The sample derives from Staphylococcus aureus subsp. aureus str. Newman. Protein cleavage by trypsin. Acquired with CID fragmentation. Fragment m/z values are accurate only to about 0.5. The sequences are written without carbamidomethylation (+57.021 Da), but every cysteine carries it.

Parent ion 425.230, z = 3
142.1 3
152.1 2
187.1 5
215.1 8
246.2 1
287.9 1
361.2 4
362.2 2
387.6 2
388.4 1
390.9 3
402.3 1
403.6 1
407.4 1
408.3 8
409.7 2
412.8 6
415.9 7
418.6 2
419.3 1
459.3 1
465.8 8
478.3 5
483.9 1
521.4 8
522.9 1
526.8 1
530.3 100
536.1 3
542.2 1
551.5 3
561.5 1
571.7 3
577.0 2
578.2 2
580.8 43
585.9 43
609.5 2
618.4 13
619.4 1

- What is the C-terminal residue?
  Arginine (R).

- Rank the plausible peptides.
  LTEDIQGKVDR (confidence 99%)

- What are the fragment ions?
  408.3 is y7++, 465.8 is y8++, 530.3 is y9++, 580.8 is y10++, 215.1 is b2+, 521.4 is y9-H2O++, 187.1 is a2+

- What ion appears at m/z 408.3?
  The signal at m/z 408.3 is annotated y7++: the last 7 residues (IQGKVDR), charge 2+.

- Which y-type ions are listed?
  y7, y8, y9 and y10.

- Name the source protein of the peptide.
  UPF0478 protein SAV1739 (SAV1739, Q99TC5), residues 65 to 75.